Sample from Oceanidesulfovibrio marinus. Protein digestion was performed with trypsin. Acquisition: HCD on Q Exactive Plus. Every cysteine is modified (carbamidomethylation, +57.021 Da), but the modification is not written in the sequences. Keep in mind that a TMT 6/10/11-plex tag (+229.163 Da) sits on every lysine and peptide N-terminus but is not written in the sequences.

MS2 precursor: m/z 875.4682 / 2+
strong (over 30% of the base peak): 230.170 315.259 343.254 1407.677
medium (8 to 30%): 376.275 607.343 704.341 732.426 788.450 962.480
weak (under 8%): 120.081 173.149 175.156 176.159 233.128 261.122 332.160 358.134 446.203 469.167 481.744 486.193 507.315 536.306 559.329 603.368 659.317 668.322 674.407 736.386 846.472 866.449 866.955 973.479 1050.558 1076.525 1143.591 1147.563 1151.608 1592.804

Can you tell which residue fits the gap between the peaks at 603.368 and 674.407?
The step is 71.039; alanine (A) has residue mass 71.037 and matches it.

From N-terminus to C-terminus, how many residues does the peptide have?
11 residues.

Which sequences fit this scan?
#1 IPYANPEEACK: 0.99

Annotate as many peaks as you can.
230.17: tag ion, 233.13: int(PY-CO), 261.12: int(PY), 315.26: a(1), 332.16: int(PYA), 343.25: b(1), 376.28: y(1), 446.20: int(PYAN), 481.74: y(6)++, 536.31: y(2), 603.37: b(3), 607.34: y(3), 674.41: b(4), 704.34: y(10)++, 736.39: y(4), 788.45: b(5), 866.96: p-NH3++, 962.48: y(6), 1076.53: y(7), 1143.59: b(8), 1147.56: y(8), 1407.68: y(10)

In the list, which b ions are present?
b1, b3, b4, b5 and b8.

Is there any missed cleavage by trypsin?
None present.

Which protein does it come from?
sulfate adenylyltransferase (sat, A0A6P1ZKR7), residues 324 to 334.

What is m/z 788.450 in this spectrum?
m/z 788.450 is identified as b(5), representing the first 5 residues (IPYAN), charge 1+.